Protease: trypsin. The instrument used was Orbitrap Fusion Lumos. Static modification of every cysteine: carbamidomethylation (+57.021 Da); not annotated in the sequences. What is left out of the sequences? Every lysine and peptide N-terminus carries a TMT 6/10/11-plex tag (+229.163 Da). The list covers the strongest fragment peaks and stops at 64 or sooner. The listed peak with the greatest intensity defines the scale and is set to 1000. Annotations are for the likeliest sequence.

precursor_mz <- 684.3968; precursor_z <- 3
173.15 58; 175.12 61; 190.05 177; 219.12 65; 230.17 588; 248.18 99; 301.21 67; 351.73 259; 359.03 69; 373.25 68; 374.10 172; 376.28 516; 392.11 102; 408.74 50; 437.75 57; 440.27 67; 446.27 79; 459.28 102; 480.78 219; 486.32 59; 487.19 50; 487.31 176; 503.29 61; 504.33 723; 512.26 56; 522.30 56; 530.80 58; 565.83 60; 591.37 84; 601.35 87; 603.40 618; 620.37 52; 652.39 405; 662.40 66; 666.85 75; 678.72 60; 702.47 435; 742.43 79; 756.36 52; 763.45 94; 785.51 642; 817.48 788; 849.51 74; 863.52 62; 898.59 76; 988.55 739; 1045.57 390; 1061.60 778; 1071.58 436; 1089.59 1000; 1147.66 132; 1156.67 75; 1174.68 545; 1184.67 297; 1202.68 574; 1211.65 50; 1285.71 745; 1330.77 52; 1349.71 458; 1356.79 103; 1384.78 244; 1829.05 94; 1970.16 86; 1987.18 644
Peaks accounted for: 1089.59 (b6) | 817.48 (b3) | 1061.60 (a6) | 1285.71 (b8-CH4SO) | 988.55 (b5) | 504.33 (y2) | 785.51 (y5-CH4SO) | 603.40 (y3) | 230.17 (whole tag) | 1202.68 (b7) | 1174.68 (a7) | 376.28 (y1) | 1349.71 (b8) | 1071.58 (b6-H2O) | 702.47 (y4) | 1184.67 (b7-H2O) | 351.73 (b2^2) | 1384.78 (b9-CH4SO) | 487.31 (y2-NH3) | 898.59 (y6-CH4SO) | 666.85 (b8-NH3^2) | 849.51 (y5) | 678.72 (parent-NH3^3) | 486.32 (y2-H2O) | 437.75 (b4^2)
Shortlist:
  KDDGNTIM(ox)VVQK, 99%
PTMs: oxidation on M8
Calculated monoisotopic mass: 2050.1701 Da
Precursor error: -0.8 ppm
Backbone bonds with an ion: 10 of 11
Precursor neutral mass: 2050.169 Da
Order not shown by the fragments: K1-D2